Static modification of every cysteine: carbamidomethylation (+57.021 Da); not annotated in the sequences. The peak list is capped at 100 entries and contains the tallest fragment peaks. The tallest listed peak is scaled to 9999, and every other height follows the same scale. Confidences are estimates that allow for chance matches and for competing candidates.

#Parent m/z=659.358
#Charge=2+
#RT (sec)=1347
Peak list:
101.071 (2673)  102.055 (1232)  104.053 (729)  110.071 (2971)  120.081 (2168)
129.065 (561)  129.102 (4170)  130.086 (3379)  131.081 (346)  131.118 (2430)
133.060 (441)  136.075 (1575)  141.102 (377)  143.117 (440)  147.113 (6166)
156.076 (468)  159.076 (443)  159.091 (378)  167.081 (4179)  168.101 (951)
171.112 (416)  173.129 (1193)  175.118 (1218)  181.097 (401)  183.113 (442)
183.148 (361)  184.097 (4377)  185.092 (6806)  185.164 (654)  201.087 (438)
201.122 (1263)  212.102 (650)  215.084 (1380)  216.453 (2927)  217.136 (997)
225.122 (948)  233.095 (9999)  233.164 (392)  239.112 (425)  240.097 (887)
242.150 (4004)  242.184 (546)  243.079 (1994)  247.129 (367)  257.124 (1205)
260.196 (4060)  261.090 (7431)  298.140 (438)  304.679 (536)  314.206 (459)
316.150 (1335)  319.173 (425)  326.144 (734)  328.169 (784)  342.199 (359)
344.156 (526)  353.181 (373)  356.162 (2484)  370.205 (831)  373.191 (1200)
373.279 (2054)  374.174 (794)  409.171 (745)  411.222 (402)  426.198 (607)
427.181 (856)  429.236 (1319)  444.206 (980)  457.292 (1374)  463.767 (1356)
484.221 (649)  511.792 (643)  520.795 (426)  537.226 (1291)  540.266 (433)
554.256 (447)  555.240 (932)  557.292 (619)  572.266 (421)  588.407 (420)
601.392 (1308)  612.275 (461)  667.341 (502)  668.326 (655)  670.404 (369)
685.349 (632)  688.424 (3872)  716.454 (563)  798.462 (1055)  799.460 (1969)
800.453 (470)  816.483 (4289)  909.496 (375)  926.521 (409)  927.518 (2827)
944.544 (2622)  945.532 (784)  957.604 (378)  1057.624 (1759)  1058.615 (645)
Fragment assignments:
* 147.113 = y1 +K
* 260.196 = y2 +L
* 373.279 = y3 +I
* 601.392 = y4 +K[Succinyl]
* 688.424 = y5 +S
* 816.483 = y6 +Q
* 944.544 = y7 +Q
* 1057.624 = y8 +L
* 261.090 = b2 +EM
* 374.174 = b3 +L
* 129.102 = y1-H2O
* 130.086 = y1-NH3
* 242.184 = y2-H2O
* 799.460 = y6-NH3
* 927.518 = y7-NH3
* 463.767 = y7-H2O 2+
* 243.079 = b2-H2O
* 356.162 = b3-H2O
* 484.221 = b4-H2O
* 612.275 = b5-H2O
* 102.055 = a1
* 233.095 = a2
* 242.150 = int LQ
* 257.124 = int QQ
* 298.140 = int SK[Succinyl]-H2O
* 314.206 = int K[Succinyl]I-CO
* 316.150 = int SK[Succinyl]
* 326.144 = int QQS-H2O
* 342.199 = int K[Succinyl]I
* 344.156 = int QQS
* 370.205 = int LQQ
* 373.191 = int MLQ
* 411.222 = int SK[Succinyl]I-H2O
* 426.198 = int QSK[Succinyl]-H2O
* 429.236 = int SK[Succinyl]I
* 444.206 = int QSK[Succinyl]
* 557.292 = int QSK[Succinyl]I
* 572.266 = int QQSK[Succinyl]
* 101.071 = Imm-Q
* 104.053 = Imm-M
Ranking: {"EMLQQSK[Succinyl]ILK": "confident"}
Intensity explained: 58%
Backbone bonds with an ion: 8 of 9
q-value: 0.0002
Measured neutral mass: 1316.701 Da
Order taken from the database: E1-M2

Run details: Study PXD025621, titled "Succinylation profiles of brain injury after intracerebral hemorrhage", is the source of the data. Biological source: Mus musculus. Conditions of this sample: strain: C57BL/6; material: brain tissue; treatment: sham (saline injection); time: 3 days after surgery; extract: succinyllysine-enriched peptides. Digestion: trypsin. Fragmentation: HCD; instrument: Q Exactive HF.